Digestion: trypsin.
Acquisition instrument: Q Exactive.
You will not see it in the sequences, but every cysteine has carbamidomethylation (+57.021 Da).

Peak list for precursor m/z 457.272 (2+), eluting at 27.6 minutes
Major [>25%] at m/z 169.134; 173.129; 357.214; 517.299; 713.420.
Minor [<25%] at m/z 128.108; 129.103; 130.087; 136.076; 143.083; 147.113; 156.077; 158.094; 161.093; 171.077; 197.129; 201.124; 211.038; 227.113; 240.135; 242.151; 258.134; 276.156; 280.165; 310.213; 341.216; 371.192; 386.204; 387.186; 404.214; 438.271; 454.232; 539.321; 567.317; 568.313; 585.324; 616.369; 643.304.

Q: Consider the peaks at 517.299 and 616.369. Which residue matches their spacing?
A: The interval measures 99.070 and matches valine (V), residue mass 99.068.

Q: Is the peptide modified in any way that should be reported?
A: Modifications to report: none.

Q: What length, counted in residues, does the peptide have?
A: A total of 8 residues.

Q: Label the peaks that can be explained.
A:
147.113 → y1 +K
276.156 → y2 +E
404.214 → y3 +Q
517.299 → y4 +I
616.369 → y5 +V
713.420 → y6 +P
357.214 → y6^2
201.124 → b2 +TV
129.103 → y1-H2O
130.087 → y1-NH3
386.204 → y3-H2O
387.186 → y3-NH3
280.165 → b3-H2O
173.129 → a2
169.134 → int. VP-CO
197.129 → int. VP
242.151 → int. IQ
310.213 → int. PVI
341.216 → int. VIQ
371.192 → int. IQE
438.271 → int. PVIQ
567.317 → int. PVIQE

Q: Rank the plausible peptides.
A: TVPVIQEK (confident, 99%)

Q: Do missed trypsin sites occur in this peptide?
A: None were missed.

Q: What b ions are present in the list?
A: b2.

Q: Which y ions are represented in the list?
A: y1, y2, y3, y4, y5 and y6.